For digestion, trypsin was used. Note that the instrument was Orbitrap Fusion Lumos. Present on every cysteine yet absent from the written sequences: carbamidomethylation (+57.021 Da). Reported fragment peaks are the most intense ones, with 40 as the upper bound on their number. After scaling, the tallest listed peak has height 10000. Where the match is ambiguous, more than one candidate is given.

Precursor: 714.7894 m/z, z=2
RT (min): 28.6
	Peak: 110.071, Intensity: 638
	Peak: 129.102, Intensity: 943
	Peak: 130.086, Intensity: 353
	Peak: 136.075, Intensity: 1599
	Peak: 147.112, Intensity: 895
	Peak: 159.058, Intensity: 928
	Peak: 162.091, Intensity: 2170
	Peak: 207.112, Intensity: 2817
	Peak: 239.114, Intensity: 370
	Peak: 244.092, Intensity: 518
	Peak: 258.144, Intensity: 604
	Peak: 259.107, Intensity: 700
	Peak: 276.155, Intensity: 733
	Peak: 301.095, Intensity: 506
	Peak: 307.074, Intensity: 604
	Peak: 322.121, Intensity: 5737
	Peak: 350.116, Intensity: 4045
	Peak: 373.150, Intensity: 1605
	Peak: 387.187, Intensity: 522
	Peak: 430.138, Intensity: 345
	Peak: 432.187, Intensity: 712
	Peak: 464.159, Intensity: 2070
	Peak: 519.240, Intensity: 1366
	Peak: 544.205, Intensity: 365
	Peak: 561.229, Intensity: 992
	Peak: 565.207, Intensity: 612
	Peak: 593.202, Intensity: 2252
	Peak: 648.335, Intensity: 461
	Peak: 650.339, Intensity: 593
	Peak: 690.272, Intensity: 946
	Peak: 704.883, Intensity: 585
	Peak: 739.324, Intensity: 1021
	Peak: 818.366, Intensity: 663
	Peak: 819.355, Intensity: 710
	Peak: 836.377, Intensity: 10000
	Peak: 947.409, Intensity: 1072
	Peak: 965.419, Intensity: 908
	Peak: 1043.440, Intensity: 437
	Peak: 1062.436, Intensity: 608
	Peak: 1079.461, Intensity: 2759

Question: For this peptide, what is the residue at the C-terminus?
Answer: Lysine, written K.

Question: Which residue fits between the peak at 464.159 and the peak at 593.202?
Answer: The gap comes to 129.043. The residue that fits is glutamate (E), residue mass 129.043.

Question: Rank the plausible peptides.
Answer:
  [+26.0157]-YCNEPGYNEEK [90%]

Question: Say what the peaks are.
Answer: y7 836.377, a2 322.121, b2 350.116, y9 1079.461, b4 593.202, a1 162.091, b3 464.159, imm Y 136.075, y4 519.240, y8-H2O 947.409, y6 739.324, internal PGYNE 561.229, internal PGYNEE 690.272, y1-H2O 129.102, y8 965.419, y1 147.112, y2 276.155, internal PGYN 432.187, y7-NH3 819.355, y7-H2O 818.366, a4 565.207, y9-NH3 1062.436, y2-H2O 258.144, y3-H2O 387.187, internal NE 244.092, y1-NH3 130.086

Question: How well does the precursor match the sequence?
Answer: The theoretical value, m/z 714.7904, yields a relative error of -1.5 ppm.

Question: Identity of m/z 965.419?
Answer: The peak at m/z 965.419 comes from y8, that is, the last 8 residues (EPGYNEEK), charge 1+.

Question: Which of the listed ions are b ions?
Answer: b2, b3 and b4.

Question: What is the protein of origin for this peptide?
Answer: Peptidase M6 (CUB97_03000, A0A2M8M7Z6), residues 178 to 188; it is shared, with other genes numbering 5.